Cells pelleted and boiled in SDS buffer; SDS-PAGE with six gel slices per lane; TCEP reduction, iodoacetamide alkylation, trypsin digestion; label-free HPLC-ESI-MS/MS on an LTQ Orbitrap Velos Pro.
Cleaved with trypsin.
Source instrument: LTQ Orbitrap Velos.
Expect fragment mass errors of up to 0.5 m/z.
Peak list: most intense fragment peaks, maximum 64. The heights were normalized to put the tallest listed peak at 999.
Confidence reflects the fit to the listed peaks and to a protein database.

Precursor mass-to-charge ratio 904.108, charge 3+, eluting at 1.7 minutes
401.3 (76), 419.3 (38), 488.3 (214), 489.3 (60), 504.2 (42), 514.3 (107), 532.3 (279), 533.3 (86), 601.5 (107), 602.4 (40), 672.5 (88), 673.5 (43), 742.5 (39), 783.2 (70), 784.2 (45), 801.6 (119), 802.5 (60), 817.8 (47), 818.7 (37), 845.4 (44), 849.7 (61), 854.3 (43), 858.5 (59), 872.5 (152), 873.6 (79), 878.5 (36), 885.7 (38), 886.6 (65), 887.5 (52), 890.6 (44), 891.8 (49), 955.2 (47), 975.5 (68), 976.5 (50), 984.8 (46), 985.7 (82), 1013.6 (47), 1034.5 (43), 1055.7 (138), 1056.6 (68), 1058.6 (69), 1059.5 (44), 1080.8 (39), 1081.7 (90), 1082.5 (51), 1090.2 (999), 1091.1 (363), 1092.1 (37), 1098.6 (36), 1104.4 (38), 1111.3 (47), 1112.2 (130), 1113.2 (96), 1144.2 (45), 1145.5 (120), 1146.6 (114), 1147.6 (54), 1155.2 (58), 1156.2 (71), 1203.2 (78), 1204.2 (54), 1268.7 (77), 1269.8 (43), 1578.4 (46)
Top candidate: LM[Oxidation]SAIPLNGVC[Carbamidomethyl]DS[Formyl]YSWAEAISLLR, favoured; LM[Oxidation]SAIPLNGVC[Carbamidomethyl]DSYS[Formyl]WAEAISLLR, outside chance
Fragment matches for the leading candidate: 488.3: y4+, 601.5: y5+, 672.5: y6+, 801.6: y7+, 872.5: y8+, 1058.6: y9+, 1145.5: y10+, 1090.2: y19++, 419.3: b4+, 532.3: b5+, 742.5: b7+, 1055.7: b19++, 1112.2: b20++, 1268.7: b23++, 514.3: b5-H2O+, 817.8: b15-H2O++, 1203.2: b22-H2O++, 489.3: y4+ isotope, 533.3: b5+ isotope, 602.4: y5+ isotope, 673.5: y6+ isotope, 802.5: y7+ isotope, 873.6: y8+ isotope, 1059.5: y9+ isotope